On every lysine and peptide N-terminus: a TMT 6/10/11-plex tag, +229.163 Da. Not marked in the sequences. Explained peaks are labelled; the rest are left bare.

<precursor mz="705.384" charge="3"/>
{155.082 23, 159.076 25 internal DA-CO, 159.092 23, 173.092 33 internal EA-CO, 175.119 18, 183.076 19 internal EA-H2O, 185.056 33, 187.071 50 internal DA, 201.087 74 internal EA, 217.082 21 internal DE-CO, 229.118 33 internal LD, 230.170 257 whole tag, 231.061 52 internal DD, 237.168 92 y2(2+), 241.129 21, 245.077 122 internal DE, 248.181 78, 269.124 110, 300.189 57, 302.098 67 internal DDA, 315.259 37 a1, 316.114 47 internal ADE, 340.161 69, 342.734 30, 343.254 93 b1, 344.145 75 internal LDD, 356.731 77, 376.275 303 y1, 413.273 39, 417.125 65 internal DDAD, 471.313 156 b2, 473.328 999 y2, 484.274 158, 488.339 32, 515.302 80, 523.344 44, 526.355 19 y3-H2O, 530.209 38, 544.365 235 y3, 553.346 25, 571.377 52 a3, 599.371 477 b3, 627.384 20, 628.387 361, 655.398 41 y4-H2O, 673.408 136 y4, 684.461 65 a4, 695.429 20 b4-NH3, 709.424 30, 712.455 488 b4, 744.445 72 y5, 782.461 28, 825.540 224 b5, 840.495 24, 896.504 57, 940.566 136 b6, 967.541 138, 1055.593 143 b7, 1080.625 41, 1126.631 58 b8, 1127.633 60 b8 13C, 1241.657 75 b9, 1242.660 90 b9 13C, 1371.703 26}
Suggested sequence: IQQILDDADEAEAPK (prob. 0.99)
Elemental formula: C86[13C]8H154N20[15N]2O32
Calculated monoisotopic mass: 2113.1309 Da
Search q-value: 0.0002
Protein match: Insulator binding factor 1, isoform A (Ibf1, Q9VHG5)
Residues: 101-115
Species: Drosophila melanogaster

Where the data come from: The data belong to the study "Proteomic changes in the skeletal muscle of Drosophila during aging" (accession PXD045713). This sample is of Drosophila melanogaster origin. Sample conditions: run type: fraction series; strain: w1118; material: thorax (skeletal muscle), male; mixed conditions: age 1 week and 8 weeks; fraction: 11. The digest was prepared with trypsin. For these measurements the instrument was Orbitrap Fusion and fragmentation was done by HCD.